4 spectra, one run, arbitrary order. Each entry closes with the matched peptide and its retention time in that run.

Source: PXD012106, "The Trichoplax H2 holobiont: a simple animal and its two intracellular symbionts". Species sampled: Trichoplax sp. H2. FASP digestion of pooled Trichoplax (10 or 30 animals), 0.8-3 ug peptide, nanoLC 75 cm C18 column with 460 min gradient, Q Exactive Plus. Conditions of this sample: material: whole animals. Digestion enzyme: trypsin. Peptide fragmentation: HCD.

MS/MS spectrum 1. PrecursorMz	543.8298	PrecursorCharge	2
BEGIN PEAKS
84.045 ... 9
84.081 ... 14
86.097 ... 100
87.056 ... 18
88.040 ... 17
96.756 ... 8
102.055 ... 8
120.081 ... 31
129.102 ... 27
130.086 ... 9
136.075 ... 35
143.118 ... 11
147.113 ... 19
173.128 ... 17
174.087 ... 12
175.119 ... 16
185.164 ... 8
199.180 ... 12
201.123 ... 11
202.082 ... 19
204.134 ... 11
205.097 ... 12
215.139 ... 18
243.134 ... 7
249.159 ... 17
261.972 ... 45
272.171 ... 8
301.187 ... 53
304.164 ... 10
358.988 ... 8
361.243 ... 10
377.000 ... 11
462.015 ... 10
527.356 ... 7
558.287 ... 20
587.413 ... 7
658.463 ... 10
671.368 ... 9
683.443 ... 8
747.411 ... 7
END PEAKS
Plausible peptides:
1. NSNLALILTK [almost certain]
Ion assignments:
BEGIN PEAKS
84.045 ... 9 = none
84.081 ... 14 = imm. K-NH3
86.097 ... 100 = imm. L/I
87.056 ... 18 = a1
88.040 ... 17 = none
96.756 ... 8 = none
102.055 ... 8 = none
120.081 ... 31 = none
129.102 ... 27 = y1-H2O
130.086 ... 9 = y1-NH3
136.075 ... 35 = none
143.118 ... 11 = none
147.113 ... 19 = y1
173.128 ... 17 = none
174.087 ... 12 = a2
175.119 ... 16 = none
185.164 ... 8 = none
199.180 ... 12 = none
201.123 ... 11 = none
202.082 ... 19 = b2
204.134 ... 11 = none
205.097 ... 12 = none
215.139 ... 18 = none
243.134 ... 7 = none
249.159 ... 17 = none
261.972 ... 45 = none
272.171 ... 8 = none
301.187 ... 53 = none
304.164 ... 10 = none
358.988 ... 8 = none
361.243 ... 10 = y3
377.000 ... 11 = none
462.015 ... 10 = none
527.356 ... 7 = none
558.287 ... 20 = none
587.413 ... 7 = y5
658.463 ... 10 = none
671.368 ... 9 = none
683.443 ... 8 = none
747.411 ... 7 = none
END PEAKS
Retention time: 182.6 min

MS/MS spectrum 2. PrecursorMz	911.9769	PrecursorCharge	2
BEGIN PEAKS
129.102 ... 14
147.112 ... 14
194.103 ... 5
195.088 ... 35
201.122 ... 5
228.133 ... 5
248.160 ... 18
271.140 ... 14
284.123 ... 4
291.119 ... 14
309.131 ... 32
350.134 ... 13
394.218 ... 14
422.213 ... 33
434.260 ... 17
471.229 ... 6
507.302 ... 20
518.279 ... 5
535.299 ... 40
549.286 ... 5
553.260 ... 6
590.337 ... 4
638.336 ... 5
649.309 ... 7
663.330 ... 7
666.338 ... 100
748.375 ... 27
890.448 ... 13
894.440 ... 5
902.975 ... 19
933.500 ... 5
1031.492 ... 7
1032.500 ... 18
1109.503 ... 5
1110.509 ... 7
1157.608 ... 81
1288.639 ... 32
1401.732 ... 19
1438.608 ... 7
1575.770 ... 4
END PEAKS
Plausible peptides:
1. HGNLLMPAVNINDSVTK [almost certain]
Ion assignments:
BEGIN PEAKS
129.102 ... 14 = y1-H2O
147.112 ... 14 = y1
194.103 ... 5 = none
195.088 ... 35 = b2
201.122 ... 5 = VT internal
228.133 ... 5 = NL internal
248.160 ... 18 = y2
271.140 ... 14 = none
284.123 ... 4 = none
291.119 ... 14 = b3-H2O
309.131 ... 32 = b3
350.134 ... 13 = none
394.218 ... 14 = a4
422.213 ... 33 = b4
434.260 ... 17 = y4
471.229 ... 6 = none
507.302 ... 20 = a5
518.279 ... 5 = b5-NH3
535.299 ... 40 = b5
549.286 ... 5 = y5
553.260 ... 6 = none
590.337 ... 4 = none
638.336 ... 5 = none
649.309 ... 7 = b6-NH3
663.330 ... 7 = y6
666.338 ... 100 = b6
748.375 ... 27 = none
890.448 ... 13 = y8
894.440 ... 5 = none
902.975 ... 19 = prec-H2O 2+
933.500 ... 5 = b9
1031.492 ... 7 = none
1032.500 ... 18 = none
1109.503 ... 5 = none
1110.509 ... 7 = none
1157.608 ... 81 = y11
1288.639 ... 32 = y12
1401.732 ... 19 = y13
1438.608 ... 7 = none
1575.770 ... 4 = b15
END PEAKS
Retention time: 192.8 min

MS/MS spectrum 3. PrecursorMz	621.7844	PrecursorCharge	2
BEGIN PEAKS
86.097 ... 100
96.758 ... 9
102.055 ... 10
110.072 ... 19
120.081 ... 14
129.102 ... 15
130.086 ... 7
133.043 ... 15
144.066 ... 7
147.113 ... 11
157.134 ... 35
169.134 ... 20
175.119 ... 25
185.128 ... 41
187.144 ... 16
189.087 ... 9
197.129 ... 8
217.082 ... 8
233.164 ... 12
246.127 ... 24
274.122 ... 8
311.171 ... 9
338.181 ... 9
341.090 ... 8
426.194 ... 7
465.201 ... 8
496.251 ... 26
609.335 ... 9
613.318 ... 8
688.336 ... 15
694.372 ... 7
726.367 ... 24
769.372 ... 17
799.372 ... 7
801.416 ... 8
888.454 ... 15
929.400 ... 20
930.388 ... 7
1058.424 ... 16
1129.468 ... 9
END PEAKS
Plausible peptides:
1. IAEC[Carbamidomethyl]C[Carbamidomethyl]ISAYR [almost certain]
Ion assignments:
BEGIN PEAKS
86.097 ... 100 = imm. L/I
96.758 ... 9 = none
102.055 ... 10 = imm. E
110.072 ... 19 = none
120.081 ... 14 = none
129.102 ... 15 = none
130.086 ... 7 = none
133.043 ... 15 = imm. C(cam)
144.066 ... 7 = none
147.113 ... 11 = none
157.134 ... 35 = a2
169.134 ... 20 = none
175.119 ... 25 = y1
185.128 ... 41 = b2
187.144 ... 16 = none
189.087 ... 9 = none
197.129 ... 8 = none
217.082 ... 8 = none
233.164 ... 12 = none
246.127 ... 24 = C[Carbamidomethyl]I-CO internal
274.122 ... 8 = C[Carbamidomethyl]I internal
311.171 ... 9 = none
338.181 ... 9 = y2
341.090 ... 8 = none
426.194 ... 7 = none
465.201 ... 8 = y7 2+
496.251 ... 26 = y4
609.335 ... 9 = y5
613.318 ... 8 = none
688.336 ... 15 = none
694.372 ... 7 = none
726.367 ... 24 = none
769.372 ... 17 = y6
799.372 ... 7 = none
801.416 ... 8 = none
888.454 ... 15 = none
929.400 ... 20 = y7
930.388 ... 7 = none
1058.424 ... 16 = none
1129.468 ... 9 = y9
END PEAKS
Retention time: 100.0 min

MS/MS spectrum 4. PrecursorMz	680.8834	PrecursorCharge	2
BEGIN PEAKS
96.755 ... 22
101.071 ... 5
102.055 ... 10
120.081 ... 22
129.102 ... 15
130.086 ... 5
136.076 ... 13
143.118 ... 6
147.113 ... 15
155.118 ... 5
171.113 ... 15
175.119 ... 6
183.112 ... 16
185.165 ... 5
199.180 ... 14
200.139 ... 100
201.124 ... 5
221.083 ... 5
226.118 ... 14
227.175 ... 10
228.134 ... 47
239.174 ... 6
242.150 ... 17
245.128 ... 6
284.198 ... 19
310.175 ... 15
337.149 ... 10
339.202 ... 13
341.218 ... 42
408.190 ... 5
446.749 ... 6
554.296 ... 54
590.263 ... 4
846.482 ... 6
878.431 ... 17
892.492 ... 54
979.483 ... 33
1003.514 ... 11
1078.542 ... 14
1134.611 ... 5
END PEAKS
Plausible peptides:
1. NLLQPQIPFYK [almost certain]
Ion assignments:
BEGIN PEAKS
96.755 ... 22 = none
101.071 ... 5 = imm. Q
102.055 ... 10 = none
120.081 ... 22 = imm. F
129.102 ... 15 = y1-H2O
130.086 ... 5 = y1-NH3
136.076 ... 13 = imm. Y
143.118 ... 6 = none
147.113 ... 15 = y1
155.118 ... 5 = none
171.113 ... 15 = none
175.119 ... 6 = none
183.112 ... 16 = none
185.165 ... 5 = none
199.180 ... 14 = LL-CO internal
200.139 ... 100 = a2
201.124 ... 5 = none
221.083 ... 5 = none
226.118 ... 14 = QP internal
227.175 ... 10 = LL internal
228.134 ... 47 = b2
239.174 ... 6 = none
242.150 ... 17 = LQ internal
245.128 ... 6 = PF internal
284.198 ... 19 = none
310.175 ... 15 = y2
337.149 ... 10 = none
339.202 ... 13 = LQP internal
341.218 ... 42 = b3
408.190 ... 5 = PFY internal
446.749 ... 6 = y7 2+
554.296 ... 54 = y4
590.263 ... 4 = none
846.482 ... 6 = none
878.431 ... 17 = none
892.492 ... 54 = y7
979.483 ... 33 = none
1003.514 ... 11 = y8-NH3
1078.542 ... 14 = none
1134.611 ... 5 = none
END PEAKS
Retention time: 255.7 min